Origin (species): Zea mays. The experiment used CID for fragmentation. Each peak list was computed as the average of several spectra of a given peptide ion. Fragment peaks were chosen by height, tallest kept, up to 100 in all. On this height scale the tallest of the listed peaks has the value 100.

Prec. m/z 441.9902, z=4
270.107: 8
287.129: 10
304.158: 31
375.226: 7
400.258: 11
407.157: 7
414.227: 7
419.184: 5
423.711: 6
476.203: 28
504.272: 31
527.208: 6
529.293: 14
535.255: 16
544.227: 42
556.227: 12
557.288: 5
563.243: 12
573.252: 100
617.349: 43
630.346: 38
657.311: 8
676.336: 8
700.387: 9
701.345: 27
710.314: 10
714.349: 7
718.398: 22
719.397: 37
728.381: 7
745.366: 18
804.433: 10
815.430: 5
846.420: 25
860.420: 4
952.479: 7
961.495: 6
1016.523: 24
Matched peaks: 304.16 [y2], 419.18 [y3], 476.20 [y4], 573.25 [y5], 287.13 [y5(2+)], 701.35 [y6], 961.50 [y8], 804.43 [b8], 556.23 [y5-17], 270.11 [internal-PGD], 407.16 [internal-PHGD], 563.24 [internal-PHGDGV]
Best match: KLPHGDGVFLKPGDER - fairly confident
Formula: C79H125N23O23 | Calculated monoisotopic mass: 1763.9319 Da | Share of listed intensity explained: 38%